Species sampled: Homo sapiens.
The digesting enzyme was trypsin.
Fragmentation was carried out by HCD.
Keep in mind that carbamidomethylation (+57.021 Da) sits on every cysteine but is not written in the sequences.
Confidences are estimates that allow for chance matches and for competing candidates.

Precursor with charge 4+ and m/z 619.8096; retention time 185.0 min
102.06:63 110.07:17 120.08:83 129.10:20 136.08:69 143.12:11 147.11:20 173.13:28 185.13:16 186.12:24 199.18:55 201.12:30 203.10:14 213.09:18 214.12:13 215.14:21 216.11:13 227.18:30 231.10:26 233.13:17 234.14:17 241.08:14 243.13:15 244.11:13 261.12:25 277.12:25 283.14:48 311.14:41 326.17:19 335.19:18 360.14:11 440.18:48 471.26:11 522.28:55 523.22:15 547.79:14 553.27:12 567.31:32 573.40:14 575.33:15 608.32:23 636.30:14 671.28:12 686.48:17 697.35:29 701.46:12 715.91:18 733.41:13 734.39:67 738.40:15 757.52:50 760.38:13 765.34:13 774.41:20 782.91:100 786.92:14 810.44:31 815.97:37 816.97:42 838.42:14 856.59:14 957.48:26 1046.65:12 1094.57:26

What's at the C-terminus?
Lysine, K.

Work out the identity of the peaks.
  147.11 y(1) +K
  234.14 y(2) +S
  335.19 y(3) +T
  697.35 y(6) +NTF
  810.44 y(7) +L
  1094.57 y(9) +HF
  547.79 y(9)^2+
  734.39 y(12)^2+ +PYI
  782.91 y(13)^2+ +P
  522.28 y(13)^3+
  311.14 b(2) +YF
  440.18 b(3) +E
  553.27 b(4) +I
  129.10 y(1)-H2O
  838.42 y(14)-H2O^2+
  636.30 b(5)-H2O
  765.34 b(6)-H2O
  283.14 a(2)
  203.10 int(TE-CO)
  213.09 int(TE-H2O)
  215.14 int(IT)
  231.10 int(TE)
  233.13 int(PY-CO)
  243.13 int(EI)
  261.12 int(PY)
  277.12 int(FE)
  360.14 int(TEE)
  471.26 int(PPYI)
  608.32 int(PPYIH)
  102.06 E immonium
  110.07 H immonium
  120.08 F immonium
  136.08 Y immonium

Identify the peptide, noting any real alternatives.
YFEITEEPPYIHFLNTFTSK
Conf.: 99%